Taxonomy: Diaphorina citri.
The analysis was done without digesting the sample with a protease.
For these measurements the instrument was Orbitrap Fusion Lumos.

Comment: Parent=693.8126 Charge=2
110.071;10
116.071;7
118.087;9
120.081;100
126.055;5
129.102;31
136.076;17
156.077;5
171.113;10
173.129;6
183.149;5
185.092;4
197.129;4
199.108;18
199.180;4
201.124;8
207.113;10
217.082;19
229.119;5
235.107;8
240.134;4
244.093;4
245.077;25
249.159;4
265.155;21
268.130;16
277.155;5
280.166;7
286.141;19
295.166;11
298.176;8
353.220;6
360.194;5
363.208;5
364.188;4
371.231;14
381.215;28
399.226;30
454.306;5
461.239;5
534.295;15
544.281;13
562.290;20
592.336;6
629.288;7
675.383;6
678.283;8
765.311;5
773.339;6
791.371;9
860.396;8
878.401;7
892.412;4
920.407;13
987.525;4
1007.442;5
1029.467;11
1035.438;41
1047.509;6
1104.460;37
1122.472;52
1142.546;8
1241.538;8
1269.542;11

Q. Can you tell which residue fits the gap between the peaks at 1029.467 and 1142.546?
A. Gap: 113.079 | Match: leucine or isoleucine (L/I) | Residue mass: 113.084

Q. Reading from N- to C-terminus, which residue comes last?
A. Valine (V).

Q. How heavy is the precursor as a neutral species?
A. 1385.611 Da, from (m/z − 1.00728) × 2.

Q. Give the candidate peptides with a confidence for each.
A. DEIDRSGFDSFV
Match probability: 99%
Close rivals: none found

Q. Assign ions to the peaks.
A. 118.087: y1; 120.081: F immonium; 201.124: int ID-CO; 207.113: int SF-CO; 217.082: a2; 229.119: int ID; 235.107: int SF; 245.077: b2; 265.155: y2; 629.288: b5; 773.339: b7; 892.412: a8; 920.407: b8; 1007.442: a9; 1029.467: y9; 1035.438: b9; 1104.460: b10-H2O; 1122.472: b10; 1142.546: y10; 1241.538: a11; 1269.542: b11

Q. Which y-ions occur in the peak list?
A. y1, y2, y9 and y10.